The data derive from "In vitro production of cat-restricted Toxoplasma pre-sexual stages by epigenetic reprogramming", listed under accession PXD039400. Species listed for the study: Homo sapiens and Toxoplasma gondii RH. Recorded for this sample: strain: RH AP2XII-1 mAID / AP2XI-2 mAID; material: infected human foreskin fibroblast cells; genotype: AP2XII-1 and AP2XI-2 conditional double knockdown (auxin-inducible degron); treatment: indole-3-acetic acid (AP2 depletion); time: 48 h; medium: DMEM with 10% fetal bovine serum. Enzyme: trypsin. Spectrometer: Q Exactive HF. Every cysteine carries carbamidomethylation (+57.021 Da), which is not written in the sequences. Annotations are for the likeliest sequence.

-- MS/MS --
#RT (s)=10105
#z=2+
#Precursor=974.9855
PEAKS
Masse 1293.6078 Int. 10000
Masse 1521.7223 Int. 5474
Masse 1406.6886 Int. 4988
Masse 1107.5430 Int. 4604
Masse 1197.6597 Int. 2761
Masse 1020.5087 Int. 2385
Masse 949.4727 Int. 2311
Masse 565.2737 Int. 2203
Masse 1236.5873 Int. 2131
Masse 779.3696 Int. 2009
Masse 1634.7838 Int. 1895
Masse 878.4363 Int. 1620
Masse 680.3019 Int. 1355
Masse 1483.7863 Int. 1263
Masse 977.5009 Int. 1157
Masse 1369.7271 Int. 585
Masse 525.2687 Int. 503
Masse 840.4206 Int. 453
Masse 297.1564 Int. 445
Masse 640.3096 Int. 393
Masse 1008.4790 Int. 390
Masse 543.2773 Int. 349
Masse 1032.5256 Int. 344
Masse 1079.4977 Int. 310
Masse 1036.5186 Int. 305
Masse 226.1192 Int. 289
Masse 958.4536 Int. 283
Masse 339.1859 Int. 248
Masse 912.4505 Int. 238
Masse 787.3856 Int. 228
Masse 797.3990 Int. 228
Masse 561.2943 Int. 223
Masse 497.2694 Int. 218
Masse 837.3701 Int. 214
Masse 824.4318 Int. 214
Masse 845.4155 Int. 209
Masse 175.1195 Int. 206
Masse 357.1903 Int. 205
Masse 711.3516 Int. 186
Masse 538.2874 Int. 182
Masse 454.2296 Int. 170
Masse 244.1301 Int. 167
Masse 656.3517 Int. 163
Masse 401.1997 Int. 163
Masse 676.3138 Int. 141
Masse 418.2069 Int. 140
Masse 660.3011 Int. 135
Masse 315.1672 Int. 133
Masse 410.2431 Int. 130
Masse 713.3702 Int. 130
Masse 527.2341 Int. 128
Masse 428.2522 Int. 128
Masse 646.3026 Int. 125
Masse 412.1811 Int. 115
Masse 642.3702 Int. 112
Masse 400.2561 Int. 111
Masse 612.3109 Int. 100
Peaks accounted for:
mz,ion
175.1195,y1
418.2069,y3
565.2737,y4
680.3019,y5
779.3696,y6
878.4363,y7
949.4727,y8
1020.5087,y9
1107.5430,y10
1236.5873,y11
1293.6078,y12
1406.6886,y13
1521.7223,y14
1634.7838,y15
244.1301,b3
315.1672,b4
428.2522,b5
543.2773,b6
226.1192,b3-18
297.1564,b4-18
410.2431,b5-18
525.2687,b6-18
400.2561,a5
Proposed sequence: AATALDLGESAAVVDFNER [99%]
Modifications: none
Molecular formula: C83H133N23O31
Mass error: +1.4 ppm
Cleavages seen: 15 of 18
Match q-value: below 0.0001
From protein: Cytoadherence-linked asexual protein (BN1205_013470, B6KQU6)
Location: 475-493
Observed mass: 1947.956 Da
Stretches of unproven order: A1-T3, N17-E18